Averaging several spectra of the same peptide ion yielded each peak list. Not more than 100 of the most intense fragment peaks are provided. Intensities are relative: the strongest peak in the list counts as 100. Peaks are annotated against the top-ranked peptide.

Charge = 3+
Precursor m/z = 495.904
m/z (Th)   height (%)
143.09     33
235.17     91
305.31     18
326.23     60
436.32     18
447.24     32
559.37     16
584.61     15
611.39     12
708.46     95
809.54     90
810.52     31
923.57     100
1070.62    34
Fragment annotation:
305.31  y5++
584.61  y10-H2O++
708.46  y6
809.54  y7
810.52  y7 isotope
923.57  y8
1070.62  y9
Peptide call: ADNDFNTVHPEVK (90%)
Mods: none
Elemental formula: C64H96N18O23
Calculated monoisotopic mass: 1484.6896 Da
Share of listed intensity explained: 59%
Backbone bonds with an ion: 5 of 12

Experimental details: organism=Zea mays. Fragment ions were generated by HCD. MS2 resolution: low (0.5 m/z tolerance).